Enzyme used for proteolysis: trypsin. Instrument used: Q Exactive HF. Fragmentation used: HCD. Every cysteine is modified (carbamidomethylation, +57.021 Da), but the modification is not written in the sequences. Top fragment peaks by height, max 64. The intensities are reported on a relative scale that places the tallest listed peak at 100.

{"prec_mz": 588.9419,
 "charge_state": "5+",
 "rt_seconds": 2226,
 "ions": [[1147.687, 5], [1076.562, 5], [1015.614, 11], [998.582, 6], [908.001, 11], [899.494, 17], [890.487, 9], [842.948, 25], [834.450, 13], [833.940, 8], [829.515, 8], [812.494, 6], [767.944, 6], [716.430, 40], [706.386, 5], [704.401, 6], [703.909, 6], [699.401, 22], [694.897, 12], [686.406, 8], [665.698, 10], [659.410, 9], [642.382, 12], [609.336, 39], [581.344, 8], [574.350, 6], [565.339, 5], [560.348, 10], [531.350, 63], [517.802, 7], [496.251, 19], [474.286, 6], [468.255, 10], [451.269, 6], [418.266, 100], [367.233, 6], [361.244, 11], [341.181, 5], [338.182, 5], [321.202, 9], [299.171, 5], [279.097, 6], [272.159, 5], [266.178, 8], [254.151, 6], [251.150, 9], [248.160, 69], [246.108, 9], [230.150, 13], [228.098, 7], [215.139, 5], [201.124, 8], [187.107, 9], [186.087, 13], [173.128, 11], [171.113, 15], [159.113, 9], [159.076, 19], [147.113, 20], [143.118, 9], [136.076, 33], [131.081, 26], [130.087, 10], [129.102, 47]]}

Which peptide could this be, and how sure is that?
SASLHLPKLSITGTYDLKSVLGQLGITK
How sure: near certain

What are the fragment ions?
- 129.102: y1-H2O
- 130.087: y1-NH3
- 131.081: a2
- 136.076: imm Y
- 143.118: LG-CO internal
- 147.113: y1
- 159.076: b2
- 159.113: SV-CO internal
- 171.113: LG internal
- 186.087: GQ internal
- 187.107: SV internal
- 201.124: y4-NH3++
- 215.139: IT internal
- 228.098: b3-H2O
- 230.150: y2-H2O
- 246.108: b3
- 248.160: y2
- 251.150: LH internal
- 254.151: ASL-H2O internal
- 266.178: y5++
- 272.159: ASL internal
- 279.097: YD internal
- 299.171: LGQ internal
- 321.202: y6-H2O++
- 338.182: SLH internal
- 341.181: b4-H2O
- 361.244: y3
- 418.266: y4
- 451.269: SLHL internal
- 468.255: a5
- 474.286: b9++
- 496.251: b5
- 517.802: b10++
- 531.350: y5
- 565.339: b11-H2O++
- 574.350: b11++
- 581.344: a6
- 609.336: b6
- 642.382: y6-NH3
- 659.410: y6
- 686.406: y13++
- 694.897: b14-H2O++
- 699.401: y7-NH3
- 703.909: b14++
- 706.386: b7
- 716.430: y7
- 767.944: y14++
- 812.494: y8-NH3
- 829.515: y8
- 833.940: b16-H2O++
- 842.948: b16++
- 890.487: b17-H2O++
- 899.494: b17++
- 998.582: y10-NH3
- 1015.614: y10
- 1147.687: b11

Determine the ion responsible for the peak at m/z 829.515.
mz=829.515; ion=y8; description=the last 8 residues (LGQLGITK), charge 1+

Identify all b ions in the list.
b2, b3, b5, b6, b7, b9, b10, b11, b14, b16 and b17.

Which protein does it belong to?
Alpha-1-antitrypsin (SERPINA1, P01009), residues 307 to 334.